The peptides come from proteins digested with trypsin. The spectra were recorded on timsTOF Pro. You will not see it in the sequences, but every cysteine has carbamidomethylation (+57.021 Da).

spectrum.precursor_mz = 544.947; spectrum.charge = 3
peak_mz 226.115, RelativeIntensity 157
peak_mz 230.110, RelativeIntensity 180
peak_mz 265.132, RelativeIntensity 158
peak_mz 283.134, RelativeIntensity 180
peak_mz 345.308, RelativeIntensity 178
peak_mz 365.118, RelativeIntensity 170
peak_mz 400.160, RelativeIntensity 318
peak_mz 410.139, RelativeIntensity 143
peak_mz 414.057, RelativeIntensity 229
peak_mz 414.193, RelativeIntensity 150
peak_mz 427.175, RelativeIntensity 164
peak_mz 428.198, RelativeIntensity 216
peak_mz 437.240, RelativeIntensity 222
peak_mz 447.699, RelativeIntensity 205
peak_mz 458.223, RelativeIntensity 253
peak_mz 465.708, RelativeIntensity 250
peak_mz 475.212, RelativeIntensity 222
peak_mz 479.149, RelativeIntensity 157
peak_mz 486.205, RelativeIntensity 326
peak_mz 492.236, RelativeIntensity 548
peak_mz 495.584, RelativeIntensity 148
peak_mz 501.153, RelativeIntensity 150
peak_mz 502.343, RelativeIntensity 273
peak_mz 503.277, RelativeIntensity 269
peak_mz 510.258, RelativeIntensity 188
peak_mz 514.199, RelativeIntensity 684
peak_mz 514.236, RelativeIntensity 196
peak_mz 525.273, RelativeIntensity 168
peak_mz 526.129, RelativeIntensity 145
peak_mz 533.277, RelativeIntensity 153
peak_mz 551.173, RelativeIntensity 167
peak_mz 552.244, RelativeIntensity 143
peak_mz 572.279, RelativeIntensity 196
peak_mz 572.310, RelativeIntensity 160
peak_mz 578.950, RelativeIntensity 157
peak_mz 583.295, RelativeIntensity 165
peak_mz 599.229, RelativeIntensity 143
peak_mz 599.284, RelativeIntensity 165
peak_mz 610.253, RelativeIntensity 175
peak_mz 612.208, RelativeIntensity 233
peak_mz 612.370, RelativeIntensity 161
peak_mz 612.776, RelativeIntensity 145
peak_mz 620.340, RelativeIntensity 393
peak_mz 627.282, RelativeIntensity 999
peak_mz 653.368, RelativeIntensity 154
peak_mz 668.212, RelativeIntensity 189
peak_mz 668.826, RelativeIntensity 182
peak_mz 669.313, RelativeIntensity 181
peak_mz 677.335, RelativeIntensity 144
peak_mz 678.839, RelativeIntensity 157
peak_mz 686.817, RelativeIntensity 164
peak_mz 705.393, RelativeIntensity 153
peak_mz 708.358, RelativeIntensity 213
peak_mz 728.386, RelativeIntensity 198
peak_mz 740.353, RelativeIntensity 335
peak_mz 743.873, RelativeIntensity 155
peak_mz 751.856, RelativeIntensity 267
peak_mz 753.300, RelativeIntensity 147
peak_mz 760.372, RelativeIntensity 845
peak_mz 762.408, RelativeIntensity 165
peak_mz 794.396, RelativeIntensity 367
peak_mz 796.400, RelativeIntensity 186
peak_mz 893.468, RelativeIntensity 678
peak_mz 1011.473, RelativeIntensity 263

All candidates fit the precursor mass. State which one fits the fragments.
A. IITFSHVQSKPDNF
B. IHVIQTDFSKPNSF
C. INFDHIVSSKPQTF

Choose C, INFDHIVSSKPQTF. The b and y ion matches total 1 for A, 1 for B and 7 for C.

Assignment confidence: near certain, 99%
Peak assignments: FDH internal 400.160, y4-NH3 475.212, y4 492.236, NFDH internal 514.199, y10++ 572.310, a5 599.284, b5-NH3 610.253, y5 620.340, b5 627.282, b6 740.353, y13-NH3++ 751.856, y13++ 760.372, y7 794.396, y8 893.468